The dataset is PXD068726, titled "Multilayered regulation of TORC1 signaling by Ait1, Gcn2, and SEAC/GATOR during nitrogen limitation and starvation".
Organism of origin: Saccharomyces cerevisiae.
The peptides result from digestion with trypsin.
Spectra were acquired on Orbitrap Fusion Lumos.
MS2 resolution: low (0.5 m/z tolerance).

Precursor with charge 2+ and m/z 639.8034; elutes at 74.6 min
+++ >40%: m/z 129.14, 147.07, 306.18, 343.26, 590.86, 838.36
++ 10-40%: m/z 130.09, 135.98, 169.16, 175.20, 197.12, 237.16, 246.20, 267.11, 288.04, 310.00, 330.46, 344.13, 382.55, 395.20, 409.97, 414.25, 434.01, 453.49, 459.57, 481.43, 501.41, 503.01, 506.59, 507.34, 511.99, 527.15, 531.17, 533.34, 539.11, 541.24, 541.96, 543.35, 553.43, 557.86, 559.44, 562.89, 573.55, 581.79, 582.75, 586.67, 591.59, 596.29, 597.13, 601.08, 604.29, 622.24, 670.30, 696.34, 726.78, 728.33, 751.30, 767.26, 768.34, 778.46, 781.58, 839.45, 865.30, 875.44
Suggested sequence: S(ph)VHFDQAAPVK (high, 99%)
Molecular formula: C54H84N15O19P; Precursor error: +9.1 ppm; Cleavages seen: 7 of 10; Species: Saccharomyces cerevisiae
Peaks accounted for:
129.14  y1-18
147.07  y1
169.16  b2-98
246.20  y2
267.11  b2
306.18  b3-98
343.26  y3
414.25  y4
506.59  y9(2+)
590.86  parent-98(2+)
696.34  b6-98
728.33  y7
767.26  b7-98
768.34  b7-98 13C
838.36  b8-98
839.45  b8-98 13C
865.30  b7
875.44  y8